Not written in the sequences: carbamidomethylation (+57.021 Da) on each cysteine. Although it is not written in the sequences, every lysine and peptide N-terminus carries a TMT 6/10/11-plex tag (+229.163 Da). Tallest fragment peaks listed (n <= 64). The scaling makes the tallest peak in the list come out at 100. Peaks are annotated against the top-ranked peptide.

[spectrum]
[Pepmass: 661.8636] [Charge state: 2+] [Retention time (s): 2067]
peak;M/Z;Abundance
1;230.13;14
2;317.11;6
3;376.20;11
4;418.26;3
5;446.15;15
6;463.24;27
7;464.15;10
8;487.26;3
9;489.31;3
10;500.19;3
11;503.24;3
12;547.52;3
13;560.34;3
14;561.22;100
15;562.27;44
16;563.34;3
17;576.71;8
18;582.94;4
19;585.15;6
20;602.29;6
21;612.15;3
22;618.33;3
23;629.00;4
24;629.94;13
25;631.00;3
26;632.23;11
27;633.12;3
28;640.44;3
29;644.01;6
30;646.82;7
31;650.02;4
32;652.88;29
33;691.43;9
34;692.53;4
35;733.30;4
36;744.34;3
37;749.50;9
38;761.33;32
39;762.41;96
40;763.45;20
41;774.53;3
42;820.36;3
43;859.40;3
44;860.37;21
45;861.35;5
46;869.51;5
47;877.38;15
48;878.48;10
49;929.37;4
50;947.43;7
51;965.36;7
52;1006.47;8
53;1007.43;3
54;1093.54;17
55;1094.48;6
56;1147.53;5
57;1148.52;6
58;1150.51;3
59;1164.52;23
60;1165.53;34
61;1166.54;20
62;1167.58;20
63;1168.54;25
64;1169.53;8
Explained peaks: {"376.20": "y1 +K", "463.24": "y2 +S", "691.43": "y4 +EV", "762.41": "y5 +A", "877.38": "y6 +D", "1006.47": "y7 +E", "317.11": "b1 +S", "446.15": "b2 +E", "561.22": "b3 +D", "632.23": "b4 +A", "761.33": "b5 +E", "860.37": "b6 +V", "947.43": "b7 +S", "744.34": "y5-18", "859.40": "y6-18", "929.37": "b7-18", "418.26": "a2", "733.30": "a5", "652.88": "prec-18^2+", "464.15": "y2 isotope", "633.12": "b4 isotope", "692.53": "y4 isotope", "763.45": "y5 isotope", "861.35": "b6 isotope", "878.48": "y6 isotope", "1007.43": "y7 isotope"}
Peptide call: SEDAEVSK
Confidence in the match: 99%
Formula: C50[13C]8H97N11[15N]2O21
Calculated mass: 1321.7131 Da
Explained intensity: 57%
Backbone bonds with an ion: 7 of 7
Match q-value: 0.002
Protein match: High mobility group nucleosome-binding domain-containing protein 5 (Hmgn5, Q9JL35)
Residues: 167-174
Taxon: Mus musculus

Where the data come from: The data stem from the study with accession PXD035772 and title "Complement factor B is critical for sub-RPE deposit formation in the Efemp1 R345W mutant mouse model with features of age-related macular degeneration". Derived from Mus musculus. Whole eyes minus lens; reduction, alkylation, ethanol-chloroform precipitation, trypsin digestion, TMT11 labelling, pooled, high-pH reversed-phase fractionation into 12 fractions, SPS-MS3 on Orbitrap Fusion Lumos. Proteolytic enzyme: trypsin. Acquired on Orbitrap Fusion Lumos with CID. Fragment masses are of low resolution, good to about 0.5 m/z.